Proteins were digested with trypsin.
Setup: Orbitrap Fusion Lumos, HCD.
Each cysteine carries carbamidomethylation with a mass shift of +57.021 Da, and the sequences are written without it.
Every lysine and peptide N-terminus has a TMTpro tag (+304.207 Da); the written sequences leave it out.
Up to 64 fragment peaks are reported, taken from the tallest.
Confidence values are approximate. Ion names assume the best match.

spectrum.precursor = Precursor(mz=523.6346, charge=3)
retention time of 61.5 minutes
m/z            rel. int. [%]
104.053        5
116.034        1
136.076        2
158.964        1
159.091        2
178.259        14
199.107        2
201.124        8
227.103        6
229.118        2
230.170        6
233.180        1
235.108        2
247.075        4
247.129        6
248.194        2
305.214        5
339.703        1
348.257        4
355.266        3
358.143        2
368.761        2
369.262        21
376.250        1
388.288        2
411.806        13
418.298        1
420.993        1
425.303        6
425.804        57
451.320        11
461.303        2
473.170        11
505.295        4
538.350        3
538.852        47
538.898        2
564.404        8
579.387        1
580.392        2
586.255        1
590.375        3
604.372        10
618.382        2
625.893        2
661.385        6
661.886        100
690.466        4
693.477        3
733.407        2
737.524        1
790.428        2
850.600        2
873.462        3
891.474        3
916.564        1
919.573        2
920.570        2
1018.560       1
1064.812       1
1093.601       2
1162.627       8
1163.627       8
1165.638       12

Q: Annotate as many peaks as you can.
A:
  247.129 y2
  369.262 b1^2
  850.600 b2
  425.804 b2^2
  538.852 b4^2
  604.372 b5^2
  661.886 b6^2
  116.034 y1-18
  229.118 y2-18
  199.107 internal PE-28
  227.103 internal PE
  247.075 internal MD
  358.143 internal PEM
  473.170 internal PEMD
  586.255 internal PEMDI
  104.053 imm. M
  305.214 whole tag

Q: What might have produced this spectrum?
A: KLPEMDID
Reliability: near certain, 98%

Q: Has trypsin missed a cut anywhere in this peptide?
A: 1 found, after K1.

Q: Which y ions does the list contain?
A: y2.